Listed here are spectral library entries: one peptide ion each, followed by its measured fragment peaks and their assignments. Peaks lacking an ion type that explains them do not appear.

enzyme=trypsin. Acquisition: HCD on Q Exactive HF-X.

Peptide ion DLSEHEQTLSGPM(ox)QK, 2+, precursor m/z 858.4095
[110.072] 8 (imm(H)), [129.104] 8 (y1-H2O), [229.120] 8 (b2), [258.147] 10 (y2-NH3), [275.173] 8 (y2), [512.287] 7 (y5-CH4SO), [519.264] 10 (y4), [554.261] 10 (a5),
[576.289] 22 (y5), [582.262] 15 (b5), [599.320] 10 (y6-CH4SO), [636.316] 25 (y11 2+), [663.320] 24 (y6), [711.303] 18 (b6), [744.357] 17 (y13 2+), [776.401] 9 (y7),
[800.898] 12 (y14 2+), [826.411] 100 (precursor-CH4SO 2+), [839.364] 14 (b7), [849.398] 21 (precursor-H2O 2+), [877.465] 13 (y8), [940.408] 9 (b8), [1005.510] 10 (y9), [1053.488] 9 (b9),
[1070.559] 9 (y10-CH4SO), [1134.555] 18 (y10), [1140.531] 9 (b10)
Confidence: 99%

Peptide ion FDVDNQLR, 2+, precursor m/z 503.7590
[101.072] 19 (imm(Q)), [120.082] 100 (imm(F)), [175.121] 15 (y1), [235.111] 32 (a2), [263.106] 41 (b2), [288.207] 9 (y2), [530.313] 31 (y4), [645.338] 48 (y5),
[744.409] 54 (y6), [859.436] 39 (y7)
Confidence: 99%

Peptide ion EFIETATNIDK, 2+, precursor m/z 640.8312
[120.083] 25 (imm(F)), [129.104] 11 (y1-H2O), [130.088] 8 (y1-NH3), [147.115] 17 (y1), [215.141] 15 (int(IE-CO)), [243.137] 27 (int(IE)), [249.126] 100 (a2), [259.111] 24 (b2-H2O),
[262.143] 33 (y2), [277.122] 74 (b2), [372.194] 20 (b3-H2O), [375.228] 10 (y3), [390.205] 9 (b3), [489.275] 17 (y4), [590.323] 29 (y5), [661.360] 38 (y6),
[691.334] 28 (b6), [762.409] 80 (y7), [873.442] 30 (y8-H2O), [874.434] 9 (y8-NH3), [891.453] 85 (y8), [1004.539] 48 (y9)
Confidence: 99%

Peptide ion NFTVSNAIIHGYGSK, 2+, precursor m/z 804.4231
[120.082] 82 (imm(F)), [129.104] 31 (y1-H2O), [136.077] 33 (imm(Y)), [147.115] 21 (y1), [173.131] 61 (int(TV-CO)), [201.126] 51 (int(TV)), [234.127] 100 (a2), [262.122] 80 (b2),
[291.169] 20 (y3), [345.160] 84 (b3-H2O), [363.170] 33 (b3), [444.230] 34 (b4-H2O), [511.259] 39 (y5), [648.318] 53 (y6), [673.864] 18 (y13 2+), [761.403] 37 (y7),
[795.909] 25 (precursor-NH3 2+), [874.493] 26 (y8), [945.530] 22 (y9), [1059.569] 18 (y10), [1146.605] 72 (y11), [1245.673] 30 (y12), [1346.719] 29 (y13)
Confidence: 99%